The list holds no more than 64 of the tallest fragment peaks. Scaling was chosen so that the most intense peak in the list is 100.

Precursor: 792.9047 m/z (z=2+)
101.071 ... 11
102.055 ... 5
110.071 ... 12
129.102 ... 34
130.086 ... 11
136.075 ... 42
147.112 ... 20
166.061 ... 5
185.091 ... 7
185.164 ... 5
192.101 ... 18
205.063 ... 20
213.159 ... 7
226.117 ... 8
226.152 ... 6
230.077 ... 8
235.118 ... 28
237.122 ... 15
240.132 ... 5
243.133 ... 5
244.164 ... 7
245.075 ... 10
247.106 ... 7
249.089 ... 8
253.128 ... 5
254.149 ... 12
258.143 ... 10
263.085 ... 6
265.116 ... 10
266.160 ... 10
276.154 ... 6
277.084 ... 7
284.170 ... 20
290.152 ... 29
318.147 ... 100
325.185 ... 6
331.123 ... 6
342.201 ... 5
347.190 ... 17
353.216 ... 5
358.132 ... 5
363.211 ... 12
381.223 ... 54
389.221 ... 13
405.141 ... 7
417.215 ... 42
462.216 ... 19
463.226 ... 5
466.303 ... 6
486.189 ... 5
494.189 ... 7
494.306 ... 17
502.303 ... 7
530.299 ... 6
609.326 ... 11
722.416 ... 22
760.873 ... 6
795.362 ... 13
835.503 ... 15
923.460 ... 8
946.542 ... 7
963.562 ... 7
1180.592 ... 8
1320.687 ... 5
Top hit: YTNDQQILDLPHK
Confidence in the match: 99%
Runners-up: none close
Molecular formula: C70H109N19O23 | Monoisotopic mass: 1583.7944 Da | From protein: Glyceraldehyde-3-phosphate dehydrogenase 1 (gapA, P09124) | Protein's organism: Bacillus subtilis | Precursor neutral mass: 1583.795 Da | Peptide ends: one end was not made by the enzyme
Annotation: 101.071 imm Q; 110.071 imm H; 129.102 y1-H2O; 130.086 y1-NH3; 136.075 imm Y; 147.112 y1; 237.122 a2; 247.106 b2-H2O; 265.116 b2; 266.160 y2-H2O; 284.170 y2; 331.123 internal-TND; 342.201 internal-ILD; 358.132 internal-NDQ; 363.211 y3-H2O; 381.223 y3; 463.226 internal-DLPH; 486.189 internal-NDQQ; 494.189 b4; 494.306 y4; 609.326 y5; 722.416 y6; 835.503 y7; 946.542 y8-NH3; 963.562 y8; 1320.687 y11

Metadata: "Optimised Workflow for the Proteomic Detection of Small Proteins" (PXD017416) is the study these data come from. organism=Bacillus subtilis subsp. subtilis str. 168. The digesting enzyme was trypsin. Method used for fragmentation: HCD.